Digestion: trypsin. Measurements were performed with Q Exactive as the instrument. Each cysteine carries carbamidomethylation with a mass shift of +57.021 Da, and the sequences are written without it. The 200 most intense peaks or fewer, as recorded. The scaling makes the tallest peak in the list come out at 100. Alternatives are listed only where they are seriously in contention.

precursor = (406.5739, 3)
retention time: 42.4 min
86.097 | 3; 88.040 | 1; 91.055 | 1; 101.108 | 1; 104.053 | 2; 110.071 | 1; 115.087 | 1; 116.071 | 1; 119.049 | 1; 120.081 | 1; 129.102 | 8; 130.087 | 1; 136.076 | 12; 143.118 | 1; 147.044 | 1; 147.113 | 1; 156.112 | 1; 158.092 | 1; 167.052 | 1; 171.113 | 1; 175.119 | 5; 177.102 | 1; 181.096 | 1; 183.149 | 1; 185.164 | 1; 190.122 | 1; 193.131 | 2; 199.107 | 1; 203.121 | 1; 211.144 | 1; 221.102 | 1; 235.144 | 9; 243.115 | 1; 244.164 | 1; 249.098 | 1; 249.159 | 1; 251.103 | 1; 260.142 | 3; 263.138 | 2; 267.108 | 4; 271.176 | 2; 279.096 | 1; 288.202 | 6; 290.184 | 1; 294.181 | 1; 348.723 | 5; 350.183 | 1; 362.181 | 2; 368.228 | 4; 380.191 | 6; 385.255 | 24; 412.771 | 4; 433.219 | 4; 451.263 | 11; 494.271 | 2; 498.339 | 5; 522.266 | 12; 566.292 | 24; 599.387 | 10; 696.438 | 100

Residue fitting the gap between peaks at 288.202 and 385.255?
The observed gap, 97.053, agrees with the residue mass of proline (P), 97.053.

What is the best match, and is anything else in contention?
YVMKPTLPIR (confidence 0.99)

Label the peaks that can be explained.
[(86.097, "immonium L/I"), (101.108, "immonium K"), (104.053, "immonium M"), (136.076, "immonium Y"), (158.092, "y1-NH3"), (171.113, "int PT-CO"), (175.119, "y1"), (181.096, "int PT-H2O"), (183.149, "int LP-CO"), (193.131, "y3²⁺"), (199.107, "int PT"), (211.144, "int LP"), (235.144, "a2"), (260.142, "int MK"), (263.138, "b2"), (271.176, "y2-NH3"), (288.202, "y2"), (348.723, "y6²⁺"), (368.228, "y3-NH3"), (385.255, "y3"), (412.771, "y7²⁺"), (498.339, "y4"), (599.387, "y5"), (696.438, "y6")]

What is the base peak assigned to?
The peak at m/z 696.438 belongs to y6, i.e. the last 6 residues (PTLPIR), charge 1+.

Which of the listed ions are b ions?
b2.